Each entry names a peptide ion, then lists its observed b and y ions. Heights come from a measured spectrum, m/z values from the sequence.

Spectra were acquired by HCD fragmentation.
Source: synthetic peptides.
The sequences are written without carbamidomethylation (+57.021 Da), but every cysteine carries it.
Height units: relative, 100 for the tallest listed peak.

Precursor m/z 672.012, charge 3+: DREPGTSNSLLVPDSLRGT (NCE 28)
120.066[1] = y1
272.135[1] = b2
333.188[1] = y3
373.196[39] = y7²⁺
401.178[3] = b3
422.730[6] = y8²⁺
429.191[1] = b8²⁺
446.272[1] = y4
472.707[13] = b9²⁺
498.231[1] = b4
529.249[14] = b10²⁺
533.304[9] = y5
555.252[1] = b5
585.791[22] = b11²⁺
635.325[10] = b12²⁺
648.331[5] = y6
656.300[2] = b6
743.332[2] = b7
745.384[100] = y7
844.452[17] = y8
857.375[2] = b8
919.474[1] = b17²⁺
944.407[7] = b9
957.536[12] = y9
1057.491[15] = b10
1070.620[1] = y10
1157.652[1] = y11
1170.575[12] = b11
1269.643[6] = b12

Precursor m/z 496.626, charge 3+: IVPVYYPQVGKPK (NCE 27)
147.113[6] = y1
213.160[29] = b2
244.166[10] = y2
310.213[4] = b3
377.235[8] = y7²⁺
429.282[14] = y4
458.766[3] = y8²⁺
528.350[13] = y5
540.298[13] = y9²⁺
589.832[5] = y10²⁺
622.856[2] = b11²⁺
638.358[100] = y11²⁺
687.893[6] = y12²⁺
753.462[19] = y7
916.525[5] = y8
1079.588[11] = y9
1178.657[2] = y10

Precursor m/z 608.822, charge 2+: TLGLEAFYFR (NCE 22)
175.119[2] = y1
215.139[40] = b2
272.160[20] = b3
322.187[5] = y2
385.245[11] = b4
416.703[1] = y6²⁺
473.245[1] = y7²⁺
485.251[10] = y3
501.756[4] = y8²⁺
514.287[8] = b5
558.298[7] = y9²⁺
585.324[4] = b6
632.319[18] = y4
703.356[32] = y5
732.393[2] = b7
832.399[45] = y6
895.456[1] = b8
945.483[8] = y7
1002.504[100] = y8
1042.524[1] = b9
1115.588[1] = y9

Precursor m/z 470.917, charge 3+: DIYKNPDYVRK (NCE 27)
147.113[1] = y1
201.645[1] = y3²⁺
229.118[13] = b2
283.176[12] = y4²⁺
303.214[2] = y2
340.690[1] = y5²⁺
366.190[1] = b6²⁺
389.216[12] = y6²⁺
392.182[1] = b3
402.282[7] = y3
423.703[1] = b7²⁺
446.238[7] = y7²⁺
510.285[16] = y8²⁺
520.277[2] = b4
565.346[20] = y4
591.817[100] = y9²⁺
632.820[1] = b10²⁺
634.320[6] = b5
648.359[1] = y10²⁺
680.373[5] = y5
777.425[22] = y6
846.399[4] = b7
891.468[18] = y7
1009.463[1] = b8
1019.563[1] = y8

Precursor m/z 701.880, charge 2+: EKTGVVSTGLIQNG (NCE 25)
190.082[69] = y2
258.145[14] = b2
318.141[100] = y3
486.772[13] = b10²⁺
515.282[26] = b5
543.314[16] = b11²⁺
601.330[13] = y6
614.351[48] = b6
789.410[50] = y8
888.479[12] = y9
972.536[44] = b10
1085.620[90] = b11
1213.679[47] = b12

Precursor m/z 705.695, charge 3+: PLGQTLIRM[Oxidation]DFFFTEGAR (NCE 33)
175.119[15] = y1
211.144[42] = b2
268.166[19] = b3
303.178[16] = y3
396.224[9] = b4
533.268[12] = y5
571.305[6] = b10²⁺
680.336[16] = y6
696.822[4] = y11²⁺
753.364[7] = y12²⁺
809.906[9] = y13²⁺
827.405[13] = y7
860.430[29] = y14²⁺
924.459[8] = y15²⁺
952.970[100] = y16²⁺
974.473[18] = y8
1009.512[43] = y17²⁺

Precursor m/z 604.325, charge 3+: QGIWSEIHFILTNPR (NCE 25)
186.087[7] = b2
244.135[1] = y4²⁺
272.172[4] = y2
299.171[14] = b3
300.677[1] = y5²⁺
386.215[2] = y3
430.753[1] = y7²⁺
476.238[4] = b8²⁺
485.251[1] = b4
487.262[10] = y4
499.283[22] = y8²⁺
549.772[2] = b9²⁺
555.825[15] = y9²⁺
600.346[22] = y5
606.314[1] = b10²⁺
620.346[18] = y10²⁺
663.862[100] = y11²⁺
701.325[1] = b6
713.430[13] = y6
756.902[83] = y12²⁺
813.444[16] = y13²⁺
841.954[16] = y14²⁺
860.499[14] = y7
997.558[3] = y8

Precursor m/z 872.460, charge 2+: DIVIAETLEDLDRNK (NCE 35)
147.113[3] = y1
229.118[100] = b2
261.156[2] = y2
328.187[99] = b3
417.257[21] = y3
441.271[19] = b4
501.764[1] = y8²⁺
512.308[8] = b5
532.284[5] = y4
552.288[3] = y9²⁺
616.810[3] = y10²⁺
641.350[2] = b6
645.368[21] = y5
652.328[11] = y11²⁺
708.870[11] = y12²⁺
742.386[3] = b13²⁺
742.398[3] = b7
758.404[7] = y13²⁺
760.395[14] = y6
814.946[1] = y14²⁺
889.437[18] = y7
984.525[1] = b9
1002.521[15] = y8
1103.569[26] = y9
1232.612[21] = y10
1303.649[38] = y11
1416.733[13] = y12
1515.801[1] = y13

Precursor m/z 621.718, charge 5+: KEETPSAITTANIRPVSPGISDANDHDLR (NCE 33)
175.119[12] = y1
258.145[5] = b2
270.648[7] = y4²⁺
288.203[66] = y2
293.148[2] = b5²⁺
328.162[6] = y5²⁺
372.182[3] = b7²⁺
385.183[6] = y6²⁺
387.187[5] = b3
403.230[8] = y3
420.702[21] = y7²⁺
428.724[3] = b8²⁺
437.209[9] = y12³⁺
478.215[7] = y8²⁺
479.248[9] = b9²⁺
488.235[16] = b4
521.731[21] = y9²⁺
531.594[2] = y15³⁺
540.289[19] = y4
565.290[2] = b11²⁺
570.312[2] = b16³⁺
578.273[6] = y10²⁺
583.627[3] = y16³⁺
606.784[8] = y11²⁺
621.322[76] = y17³⁺
622.312[100] = b12²⁺
655.310[40] = y12²⁺
655.316[40] = y5
659.336[9] = y18³⁺
672.320[15] = b6
683.015[18] = y19³⁺
698.826[4] = y13²⁺
716.698[17] = y20³⁺
743.357[76] = b7
748.360[5] = y14²⁺
750.380[20] = y21³⁺
769.359[15] = y6
796.887[3] = y15²⁺
840.396[13] = y7
856.441[16] = b8
874.937[3] = y16²⁺
955.423[13] = y8
957.489[5] = b9
988.501[6] = y18²⁺
1024.019[8] = y19²⁺
1042.455[26] = y9
1074.543[5] = y20²⁺
1212.560[4] = y11
1309.613[3] = y12
1396.645[2] = y13